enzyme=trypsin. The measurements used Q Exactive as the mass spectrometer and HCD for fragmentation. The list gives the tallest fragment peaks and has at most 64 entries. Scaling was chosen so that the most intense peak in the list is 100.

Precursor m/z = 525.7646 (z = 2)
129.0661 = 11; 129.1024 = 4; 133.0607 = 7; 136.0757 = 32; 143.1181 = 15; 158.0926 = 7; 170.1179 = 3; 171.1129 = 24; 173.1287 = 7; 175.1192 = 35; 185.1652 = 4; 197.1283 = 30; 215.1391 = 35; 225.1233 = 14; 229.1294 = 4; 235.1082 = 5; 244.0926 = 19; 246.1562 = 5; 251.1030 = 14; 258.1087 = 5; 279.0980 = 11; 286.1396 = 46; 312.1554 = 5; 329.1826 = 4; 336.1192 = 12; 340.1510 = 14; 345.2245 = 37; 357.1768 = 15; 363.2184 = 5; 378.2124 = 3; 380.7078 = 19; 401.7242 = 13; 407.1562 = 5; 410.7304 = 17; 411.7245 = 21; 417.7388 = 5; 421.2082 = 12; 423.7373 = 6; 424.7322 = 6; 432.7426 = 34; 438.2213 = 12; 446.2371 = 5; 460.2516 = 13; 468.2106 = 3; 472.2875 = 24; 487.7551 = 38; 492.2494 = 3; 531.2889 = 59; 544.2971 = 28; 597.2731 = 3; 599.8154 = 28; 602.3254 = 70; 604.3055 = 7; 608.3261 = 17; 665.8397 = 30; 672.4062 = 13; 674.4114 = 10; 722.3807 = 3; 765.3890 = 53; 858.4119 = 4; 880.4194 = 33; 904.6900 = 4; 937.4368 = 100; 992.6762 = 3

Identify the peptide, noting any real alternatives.
IGDYAADVAR
Probability correct: 0.99

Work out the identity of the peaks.
175.1192 y1, 246.1562 y2, 345.2245 y3, 460.2516 y4, 531.2889 y5, 602.3254 y6, 765.3890 y7, 880.4194 y8, 937.4368 y9, 171.1129 b2, 286.1396 b3, 158.0926 y1-17, 229.1294 y2-17, 143.1181 a2, 235.1082 int YA, 251.1030 int DY-28, 258.1087 int AAD, 279.0980 int DY, 336.1192 int GDY, 357.1768 int AADV, 407.1562 int GDYA, 136.0757 Y immonium